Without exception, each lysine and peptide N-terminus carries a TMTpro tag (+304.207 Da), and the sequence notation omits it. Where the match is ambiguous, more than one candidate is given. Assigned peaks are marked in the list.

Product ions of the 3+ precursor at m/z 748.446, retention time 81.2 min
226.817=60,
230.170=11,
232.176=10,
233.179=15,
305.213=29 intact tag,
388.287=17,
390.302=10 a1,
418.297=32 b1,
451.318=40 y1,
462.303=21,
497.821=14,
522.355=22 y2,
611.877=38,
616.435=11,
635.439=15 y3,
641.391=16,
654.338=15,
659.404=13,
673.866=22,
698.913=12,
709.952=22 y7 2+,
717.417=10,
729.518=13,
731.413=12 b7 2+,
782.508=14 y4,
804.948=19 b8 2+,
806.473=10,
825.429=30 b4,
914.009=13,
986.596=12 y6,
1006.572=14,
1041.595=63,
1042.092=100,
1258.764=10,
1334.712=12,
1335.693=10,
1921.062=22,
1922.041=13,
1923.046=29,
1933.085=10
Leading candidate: LYEDKGFFLAK
P(correct): 0.99
Modifications: only the fixed ones
Molecular formula: C89[13C]21H170N16[15N]6O26
Calculated mass: 2242.3183 Da
Intensity explained: 30%
Cleavages seen: 7 of 10
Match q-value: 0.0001
Taxon: Bdellovibrio bacteriovorus
Precursor neutral mass: 2242.316 Da

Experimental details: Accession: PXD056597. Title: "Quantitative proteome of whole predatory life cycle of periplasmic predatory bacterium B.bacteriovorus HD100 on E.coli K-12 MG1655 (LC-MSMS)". Organism(s): Bdellovibrio bacteriovorus HD100. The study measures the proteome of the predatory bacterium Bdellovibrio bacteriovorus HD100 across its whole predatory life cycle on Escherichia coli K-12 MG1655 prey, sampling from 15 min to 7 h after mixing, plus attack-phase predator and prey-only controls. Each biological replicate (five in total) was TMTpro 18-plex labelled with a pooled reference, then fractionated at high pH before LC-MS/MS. Recorded for this sample: strain: HD100 and K-12 MG1655; material: cell pellet; genotype: wild type; medium: Ca/HEPES buffer. The protein sample was treated with trypsin for digestion. The instrument used was Orbitrap Fusion Lumos.